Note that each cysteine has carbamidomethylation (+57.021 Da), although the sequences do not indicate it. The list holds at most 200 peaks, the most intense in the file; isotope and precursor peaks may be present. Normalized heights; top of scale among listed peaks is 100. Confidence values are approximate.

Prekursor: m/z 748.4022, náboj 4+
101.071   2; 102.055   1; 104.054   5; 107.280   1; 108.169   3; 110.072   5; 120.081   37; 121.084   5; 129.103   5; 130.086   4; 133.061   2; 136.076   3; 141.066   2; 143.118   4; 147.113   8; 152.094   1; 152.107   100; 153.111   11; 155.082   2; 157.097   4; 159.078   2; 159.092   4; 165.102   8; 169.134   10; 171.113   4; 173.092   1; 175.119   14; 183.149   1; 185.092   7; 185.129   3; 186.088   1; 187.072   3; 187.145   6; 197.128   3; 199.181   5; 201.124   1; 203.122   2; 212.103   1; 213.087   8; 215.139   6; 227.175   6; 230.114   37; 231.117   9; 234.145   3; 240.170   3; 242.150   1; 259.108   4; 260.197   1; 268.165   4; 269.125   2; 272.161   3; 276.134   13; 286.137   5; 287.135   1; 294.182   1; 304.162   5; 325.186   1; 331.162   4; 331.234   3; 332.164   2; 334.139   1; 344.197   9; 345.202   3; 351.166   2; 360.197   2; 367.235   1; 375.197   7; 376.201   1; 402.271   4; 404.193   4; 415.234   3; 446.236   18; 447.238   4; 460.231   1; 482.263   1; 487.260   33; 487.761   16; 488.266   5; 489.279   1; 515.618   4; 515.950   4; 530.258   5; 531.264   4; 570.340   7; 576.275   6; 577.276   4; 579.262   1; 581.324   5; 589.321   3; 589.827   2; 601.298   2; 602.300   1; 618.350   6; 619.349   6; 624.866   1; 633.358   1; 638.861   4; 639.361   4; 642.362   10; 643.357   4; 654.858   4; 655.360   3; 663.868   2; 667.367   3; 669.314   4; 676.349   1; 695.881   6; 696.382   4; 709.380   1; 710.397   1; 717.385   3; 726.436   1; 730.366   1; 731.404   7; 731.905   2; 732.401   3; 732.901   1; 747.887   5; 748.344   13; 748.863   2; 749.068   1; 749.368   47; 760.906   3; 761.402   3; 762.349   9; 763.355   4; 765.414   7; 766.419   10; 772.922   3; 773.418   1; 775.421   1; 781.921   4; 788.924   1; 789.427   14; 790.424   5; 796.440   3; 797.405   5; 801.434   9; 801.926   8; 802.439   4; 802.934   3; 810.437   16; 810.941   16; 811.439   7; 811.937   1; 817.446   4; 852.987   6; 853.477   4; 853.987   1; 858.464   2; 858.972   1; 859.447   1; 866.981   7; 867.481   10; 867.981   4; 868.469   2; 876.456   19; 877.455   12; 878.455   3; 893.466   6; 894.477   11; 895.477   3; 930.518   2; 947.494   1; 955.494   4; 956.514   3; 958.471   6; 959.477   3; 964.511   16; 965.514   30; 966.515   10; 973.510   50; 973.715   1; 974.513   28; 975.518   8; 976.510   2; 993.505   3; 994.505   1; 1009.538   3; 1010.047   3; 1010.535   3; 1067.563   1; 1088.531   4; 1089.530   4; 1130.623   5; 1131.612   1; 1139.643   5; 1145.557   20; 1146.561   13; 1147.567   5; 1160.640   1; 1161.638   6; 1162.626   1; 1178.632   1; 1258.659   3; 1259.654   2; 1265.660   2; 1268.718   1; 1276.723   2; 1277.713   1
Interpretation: FQQAGHKPVALVGGATGLIGDPSFK[+68.0262]AAER - 99%
Chemical formula: C135H212N38O39 | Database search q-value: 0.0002 | Protein: Tyrosine--tRNA ligase (tyrS, P0AGK0) | Location: 61-89 | Precursor neutral mass: 2989.580 Da
Identified fragments: 175.12 (y1) | 304.16 (y2) | 375.20 (y3) | 446.24 (y4) | 642.36 (y5) | 789.43 (y6) | 876.46 (y7) | 973.51 (y8) | 487.26 (y8++) | 1088.53 (y9) | 1145.56 (y10) | 1258.66 (y11) | 765.41 (y14++) | 1161.64 (y23++) | 276.13 (b2) | 404.19 (b3) | 669.31 (b6) | 797.41 (b7) | 589.32 (b11++) | 1276.72 (b12) | 638.86 (b12++) | 667.37 (b13++) | 695.88 (b14++) | 731.40 (b15++) | 781.92 (b16++) | 810.44 (b17++) | 866.98 (b18++) | 1009.54 (b21++) | 287.14 (y2-NH3) | 955.49 (y8-H2O) | 259.11 (b2-NH3) | 1160.64 (b11-NH3) | 772.92 (b16-H2O++) | 801.43 (b17-H2O++) | 801.93 (b17-NH3++) | 129.10 (internal VG-CO) | 141.07 (internal TG-H2O) | 143.12 (internal VA-CO) | 155.08 (internal AT-H2O) | 157.10 (internal VG) | 159.08 (internal TG) | 169.13 (internal PV-CO) | 171.11 (internal VA) | 173.09 (internal AT) | 185.09 (internal PS) | 185.13 (internal AL) | 186.09 (internal GGA) | 197.13 (internal PV) | 199.18 (internal LI-CO) | 212.10 (internal GAT-H2O) | 213.09 (internal DP) | 227.18 (internal LI) | 230.11 (internal GAT) | 240.17 (internal K[+68.0262]A-CO) | 268.17 (internal K[+68.0262]A) | 272.16 (internal TGL) | 286.14 (internal IGD) | 344.20 (internal FK[+68.0262]) | 415.23 (internal FK[+68.0262]A) | 101.07 (imm. Q) | 102.06 (imm. E) | 110.07 (imm. H) | 120.08 (imm. F) | 121.08 (imm. F isotope) | 231.12 (internal GAT isotope) | 345.20 (internal FK[+68.0262] isotope) | 376.20 (y3 isotope) | 447.24 (y4 isotope) | 487.76 (y8++ isotope) | 488.27 (y8++ 2nd isotope) | 589.83 (b11++ isotope) | 639.36 (b12++ isotope) | 696.38 (b14++ isotope) | 731.91 (b15++ isotope) | 773.42 (b16-H2O++ isotope) | 790.42 (y6 isotope) | 810.94 (b17++ isotope) | 811.44 (b17++ 2nd isotope) | 811.94 (b17++ 3rd isotope) | 867.48 (b18++ isotope) | 867.98 (b18++ 2nd isotope) | 877.46 (y7 isotope) | 878.46 (y7 2nd isotope) | 974.51 (y8 isotope) | 975.52 (y8 2nd isotope) | 1010.05 (b21++ isotope) | 1089.53 (y9 isotope) | 1146.56 (y10 isotope) | 1147.57 (y10 2nd isotope) | 1259.65 (y11 isotope)

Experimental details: The specimen is from Escherichia coli. Sample details: material: whole-cell protein; genotype: wild type; extract: crotonyl-lysine peptide enrichment. The protease here was trypsin. The peptide ions were fragmented by HCD; the mass spectrometer was Q Exactive.